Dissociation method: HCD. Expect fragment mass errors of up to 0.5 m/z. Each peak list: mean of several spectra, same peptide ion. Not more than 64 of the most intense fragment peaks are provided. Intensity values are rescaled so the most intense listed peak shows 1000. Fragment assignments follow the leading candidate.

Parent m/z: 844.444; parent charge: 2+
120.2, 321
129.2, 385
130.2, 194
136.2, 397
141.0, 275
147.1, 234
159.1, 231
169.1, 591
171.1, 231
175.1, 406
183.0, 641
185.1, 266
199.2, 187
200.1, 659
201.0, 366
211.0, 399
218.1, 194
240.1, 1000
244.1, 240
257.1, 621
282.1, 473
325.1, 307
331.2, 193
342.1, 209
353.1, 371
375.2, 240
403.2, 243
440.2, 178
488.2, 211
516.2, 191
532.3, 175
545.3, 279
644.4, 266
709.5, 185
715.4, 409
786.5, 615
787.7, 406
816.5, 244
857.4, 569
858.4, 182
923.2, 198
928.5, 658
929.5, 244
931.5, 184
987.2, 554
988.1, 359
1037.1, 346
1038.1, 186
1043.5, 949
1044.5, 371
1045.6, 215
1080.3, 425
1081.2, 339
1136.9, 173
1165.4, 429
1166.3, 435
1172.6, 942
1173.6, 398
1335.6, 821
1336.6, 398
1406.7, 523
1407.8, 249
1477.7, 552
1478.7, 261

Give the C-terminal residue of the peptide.
It is arginine (R).

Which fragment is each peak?
mz,ion
136.2,Y immonium
159.1,W immonium
175.1,y1
183.0,a2
211.0,b2
282.1,b3
353.1,b4
488.2,a5
516.2,b5
545.3,y4
644.4,y5
715.4,y6
786.5,y7
857.4,y8
858.4,y8 M+1
928.5,y9
929.5,y9 M+1
1043.5,y10
1172.6,y11
1173.6,y11 M+1
1335.6,y12
1336.6,y12 M+1
1406.7,y13
1407.8,y13 M+1
1477.7,y14
1478.7,y14 M+1

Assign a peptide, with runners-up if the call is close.
LPAAYEDAAAAVAWLR, near certain, 99%